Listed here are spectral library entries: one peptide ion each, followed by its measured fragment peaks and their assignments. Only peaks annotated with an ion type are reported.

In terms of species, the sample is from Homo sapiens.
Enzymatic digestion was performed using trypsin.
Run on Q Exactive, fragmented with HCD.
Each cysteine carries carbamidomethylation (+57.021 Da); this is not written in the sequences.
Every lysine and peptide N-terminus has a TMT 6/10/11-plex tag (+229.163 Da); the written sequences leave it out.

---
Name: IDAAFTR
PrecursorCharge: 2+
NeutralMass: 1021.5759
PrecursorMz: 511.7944
x: [848.469, 820.480, 747.423, 719.428, 680.334, 600.355, 572.362, 565.309, 529.318, 502.789, 501.323, 494.276, 458.281, 423.234, 406.208, 343.254, 315.259, 276.166, 259.140, 258.108, 249.123, 230.170, 187.071, 175.119, 158.092, 120.081]
h: [300, 323, 2395, 967, 923, 6941, 1303, 6676, 3606, 423, 733, 333, 5114, 822, 1064, 1954, 1685, 836, 2100, 710, 346, 10000, 370, 6362, 2132, 4307]
assignment: ["b6", "a6", "b5", "a5", "y6", "b4", "a4", "y5", "b3", "precursor-H2O++", "a3", "y4", "b2", "y3", "y3-NH3", "b1", "a1", "y2", "y2-NH3", "internal DAA", "internal FT", "cleaved tag", "internal DA", "y1", "y1-NH3", "immonium F"]
Confidence: 99%

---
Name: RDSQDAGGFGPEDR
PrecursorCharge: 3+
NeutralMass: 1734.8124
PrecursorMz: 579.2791
x: [1020.440, 999.468, 905.411, 834.375, 831.420, 814.390, 720.332, 610.795, 588.326, 582.286, 573.265, 571.306, 556.236, 516.243, 508.751, 501.299, 499.215, 484.272, 451.731, 416.212, 407.698, 358.698, 290.146, 284.124, 258.624, 251.153, 230.170, 175.119, 158.092, 155.081, 120.081]
h: [745, 646, 4058, 2639, 695, 1926, 1153, 3804, 1063, 1405, 4819, 645, 687, 1251, 2700, 634, 551, 1995, 1395, 10000, 730, 566, 4041, 543, 569, 1851, 4160, 9580, 1465, 1624, 3516]
assignment: ["y10", "b8-NH3", "y9", "y8", "b5", "b5-NH3", "y6", "b10++", "b3", "b9++", "y5", "b3-NH3", "y5-NH3", "y4", "b8++", "b2", "y4-NH3", "b2-NH3", "b6++", "b5++", "b5-NH3++", "b4++", "y2", "internal GPE", "y4++", "b2++", "cleaved tag", "y1", "y1-NH3", "internal GP", "immonium F"]
Confidence: 99%

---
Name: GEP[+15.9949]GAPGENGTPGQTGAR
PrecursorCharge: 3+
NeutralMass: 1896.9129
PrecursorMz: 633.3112
x: [1144.539, 1127.513, 958.473, 940.458, 844.428, 826.420, 811.416, 787.403, 783.416, 686.359, 669.332, 668.344, 657.341, 629.346, 589.307, 586.303, 572.282, 558.308, 532.284, 529.277, 455.188, 416.234, 404.225, 398.168, 388.238, 384.188, 343.682, 303.178, 287.192, 284.124, 283.140, 256.129, 242.114, 230.171, 186.088, 175.119, 158.092, 155.082]
h: [251, 702, 1066, 959, 1108, 236, 330, 284, 287, 10000, 361, 219, 9287, 7314, 2408, 5229, 262, 644, 301, 259, 630, 3999, 687, 1116, 1097, 246, 789, 717, 640, 1820, 1028, 349, 172, 1201, 182, 1174, 181, 1689]
assignment: ["y12", "y12-NH3", "y10", "b8", "y9", "y9-H2O", "b7", "y8", "a7", "y7", "y7-NH3", "y7-H2O", "b5", "a5", "y6", "b4", "y6-NH3", "a4", "y5", "b3", "internal PGENG", "b2", "y4", "internal PGEN", "a2", "internal TPGQ", "y7++", "y3", "b1", "internal PGE", "internal PGQ", "internal GTP", "internal P[+15.9949]GA", "cleaved tag", "internal GQ", "y1", "y1-NH3", "internal PG"]
Confidence: 90%

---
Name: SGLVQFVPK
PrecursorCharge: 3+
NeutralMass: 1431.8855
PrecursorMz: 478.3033
x: [861.503, 833.508, 719.469, 714.435, 686.441, 586.377, 572.398, 558.381, 487.308, 473.329, 459.313, 455.319, 376.276, 374.224, 317.202, 237.168, 230.170, 228.135, 120.081]
h: [756, 505, 111, 5610, 884, 4583, 200, 571, 6372, 10000, 1510, 117, 3057, 1008, 356, 1398, 2305, 230, 3987]
assignment: ["b6", "a6", "y4", "b5", "a5", "b4", "y3", "a4", "b3", "y2", "a3", "y2-H2O", "y1", "b2", "b1", "y2++", "cleaved tag", "internal VQ", "immonium F"]
Confidence: 99%

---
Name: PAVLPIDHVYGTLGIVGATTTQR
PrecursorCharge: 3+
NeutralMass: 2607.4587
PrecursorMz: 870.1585
x: [1536.838, 1437.770, 1420.758, 1419.755, 1274.705, 1217.687, 1116.636, 1072.634, 1003.554, 946.534, 935.576, 833.447, 831.974, 820.550, 792.553, 737.916, 734.379, 717.357, 707.465, 696.898, 696.397, 677.357, 667.888, 610.413, 606.321, 586.355, 582.419, 536.821, 527.816, 497.329, 469.333, 463.230, 439.256, 398.260, 387.199, 370.265, 352.161, 326.171, 303.179, 286.152, 253.093, 237.135, 230.170, 225.098, 209.140, 175.119, 136.076]
h: [732, 4436, 370, 323, 2627, 704, 1129, 452, 3052, 674, 10000, 1932, 314, 1566, 397, 898, 1337, 238, 412, 331, 267, 265, 470, 8657, 273, 1836, 251, 5972, 329, 4724, 712, 464, 261, 1630, 267, 347, 502, 1989, 330, 337, 791, 437, 2135, 1223, 461, 1004, 271]
assignment: ["y15", "y14", "y14-H2O M+1", "y14-H2O", "y13", "y12", "y11", "b8", "y10", "y9", "b7", "y8", "b14++", "b6", "a6", "b12-H2O++", "y7", "y7-NH3", "b5", "b11++ M+1", "b11++", "y6", "b10++", "b4", "y5", "b9++", "a4", "b8++", "b8-H2O++", "b3", "a3", "internal PIDH", "internal LPID", "b2", "y3-NH3", "a2", "internal DHV", "internal PID", "y2", "y2-NH3", "internal DH", "internal HV", "cleaved tag", "internal DH-CO", "internal HV-CO", "y1", "immonium Y"]
Confidence: 99%

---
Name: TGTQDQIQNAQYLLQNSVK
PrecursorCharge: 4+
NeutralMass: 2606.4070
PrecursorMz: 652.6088
x: [1101.576, 1030.646, 973.516, 945.524, 917.564, 860.433, 832.439, 804.480, 787.453, 732.374, 676.420, 659.394, 617.346, 589.352, 562.377, 489.288, 475.345, 471.277, 405.214, 393.737, 388.240, 376.276, 363.167, 331.218, 314.146, 292.130, 277.155, 249.160, 244.093, 243.109, 242.150, 230.170, 200.103, 186.088, 136.076]
h: [1333, 707, 3161, 699, 1444, 8339, 1563, 2010, 1801, 6212, 5099, 1301, 3834, 742, 3811, 3269, 4916, 1241, 627, 776, 1366, 10000, 771, 825, 2416, 623, 581, 677, 1469, 1397, 1259, 5082, 838, 586, 2280]
assignment: ["b8", "y7", "b7", "a7", "y6", "b6", "a6", "y5", "y5-NH3", "b5", "y4", "y4-NH3", "b4", "a4", "y3", "b3", "y2", "b3-H2O", "internal QYL", "y5-H2O++", "b2", "y1", "internal AQY", "b1", "internal QNA", "internal QY", "internal YL", "internal YL-CO", "internal QD", "internal QN", "internal QI", "cleaved tag", "internal AQ", "internal NA", "immonium Y"]
Confidence: 99%